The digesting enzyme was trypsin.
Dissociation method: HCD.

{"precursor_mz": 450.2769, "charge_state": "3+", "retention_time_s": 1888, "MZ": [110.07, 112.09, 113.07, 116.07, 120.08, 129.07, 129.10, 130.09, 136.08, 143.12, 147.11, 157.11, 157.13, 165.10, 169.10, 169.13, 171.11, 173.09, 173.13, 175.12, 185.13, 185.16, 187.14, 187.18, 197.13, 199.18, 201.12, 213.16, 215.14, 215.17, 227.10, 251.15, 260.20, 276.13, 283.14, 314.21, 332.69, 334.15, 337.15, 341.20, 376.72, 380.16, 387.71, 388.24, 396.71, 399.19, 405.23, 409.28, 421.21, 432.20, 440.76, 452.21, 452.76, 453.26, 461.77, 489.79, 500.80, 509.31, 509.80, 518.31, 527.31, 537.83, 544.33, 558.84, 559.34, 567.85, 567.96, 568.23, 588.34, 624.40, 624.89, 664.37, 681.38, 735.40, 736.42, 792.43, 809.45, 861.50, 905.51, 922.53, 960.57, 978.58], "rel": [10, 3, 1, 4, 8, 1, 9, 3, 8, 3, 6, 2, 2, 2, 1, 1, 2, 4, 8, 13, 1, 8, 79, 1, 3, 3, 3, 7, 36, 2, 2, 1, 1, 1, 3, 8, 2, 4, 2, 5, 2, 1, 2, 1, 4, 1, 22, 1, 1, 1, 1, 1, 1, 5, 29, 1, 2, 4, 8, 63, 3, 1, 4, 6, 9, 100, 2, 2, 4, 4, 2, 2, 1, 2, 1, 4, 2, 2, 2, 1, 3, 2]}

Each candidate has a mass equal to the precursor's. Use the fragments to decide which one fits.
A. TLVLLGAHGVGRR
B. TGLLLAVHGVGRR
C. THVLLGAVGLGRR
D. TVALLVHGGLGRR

Choice A, TLVLLGAHGVGRR. Ion matches (b and y): 14 for A, 7 for B, 4 for C and 6 for D.

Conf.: confident, 99%
What each peak is: 110.07 (immonium H), 112.09 (immonium R-NH3), 129.07 (int(GA)), 143.12 (int(LG-CO)), 157.11 (y1-H2O), 171.11 (int(LG)), 175.12 (y1), 185.16 (int(LV-CO)), 187.14 (a2), 197.13 (b2-H2O), 213.16 (int(LV)), 215.14 (b2), 314.21 (b3), 332.69 (y6-NH3^2+), 341.20 (y6^2+), 376.72 (y7^2+), 388.24 (y3), 396.71 (y8-NH3^2+), 405.23 (y8^2+), 409.28 (b4-H2O), 453.26 (y9-NH3^2+), 461.77 (y9^2+), 500.80 (b11-H2O^2+), 509.80 (b11^2+), 518.31 (y10^2+), 527.31 (y5-NH3), 544.33 (y5), 559.34 (y11-NH3^2+), 567.85 (y11^2+), 664.37 (y6-NH3), 735.40 (y7-NH3), 792.43 (y8-NH3), 809.45 (y8), 905.51 (y9-NH3), 922.53 (y9)